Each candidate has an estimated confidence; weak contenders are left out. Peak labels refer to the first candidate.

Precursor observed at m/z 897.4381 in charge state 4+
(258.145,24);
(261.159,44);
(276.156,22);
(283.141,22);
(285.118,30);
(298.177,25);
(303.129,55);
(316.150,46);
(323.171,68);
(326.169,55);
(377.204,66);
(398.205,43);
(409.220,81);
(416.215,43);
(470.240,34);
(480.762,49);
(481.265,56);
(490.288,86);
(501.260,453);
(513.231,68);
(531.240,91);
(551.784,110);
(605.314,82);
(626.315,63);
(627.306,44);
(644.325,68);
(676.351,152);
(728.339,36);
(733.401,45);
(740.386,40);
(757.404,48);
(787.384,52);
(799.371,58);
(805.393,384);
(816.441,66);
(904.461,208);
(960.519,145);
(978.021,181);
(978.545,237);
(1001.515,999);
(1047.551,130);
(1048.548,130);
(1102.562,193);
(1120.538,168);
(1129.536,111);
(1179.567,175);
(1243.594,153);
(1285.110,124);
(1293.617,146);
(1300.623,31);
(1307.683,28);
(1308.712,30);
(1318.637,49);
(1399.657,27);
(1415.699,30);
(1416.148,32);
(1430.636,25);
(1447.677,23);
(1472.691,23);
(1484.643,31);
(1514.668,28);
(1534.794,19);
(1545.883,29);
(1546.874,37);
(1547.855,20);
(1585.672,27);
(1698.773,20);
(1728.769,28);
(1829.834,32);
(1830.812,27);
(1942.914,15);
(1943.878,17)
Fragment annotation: y2 +EK at 276.156, y3 +T at 377.204, y4 +L at 490.288, y5 +D at 605.314, y6 +A at 676.351, y7 +E at 805.393, y8 +V at 904.461, y9++ +P at 501.260, y10 +T at 1102.562, y10++ at 551.784, y12 +SE at 1318.637, y13 +E at 1447.677, b3 +DIS at 316.150, b5 +NT at 531.240, b6 +L at 644.325, b7 +I at 757.404, b23++ at 1293.617, y2-H2O at 258.145, y7-H2O at 787.384, y12-H2O at 1300.623, b5-H2O at 513.231, b6-H2O at 626.315, b7-NH3 at 740.386, b23-NH3++ at 1285.110, int. SNT-H2O at 285.118, int. TPV at 298.177, int. SNT at 303.129, int. PVE at 326.169, int. ISNT at 416.215
Peptide call: DISNTLIMLADKHAKETEEESETPVEADLTEK - 0.99
Modifications: none
Theoretical neutral mass: 3585.7244 Da
Intensity explained: 44%
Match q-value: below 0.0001
Protein's organism: Mus musculus
Order taken from the database: D1-S3, N4-T5, M8-E19, S21-E22, E31-K32

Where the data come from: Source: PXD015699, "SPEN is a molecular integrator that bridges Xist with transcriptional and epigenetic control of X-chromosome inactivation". The sample material stems from Mus musculus. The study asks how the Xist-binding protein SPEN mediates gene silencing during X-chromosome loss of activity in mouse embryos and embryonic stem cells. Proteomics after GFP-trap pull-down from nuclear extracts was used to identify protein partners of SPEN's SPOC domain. The digest was prepared with trypsin. The mass spectrometer used was Q Exactive HF-X, with HCD as the fragmentation method.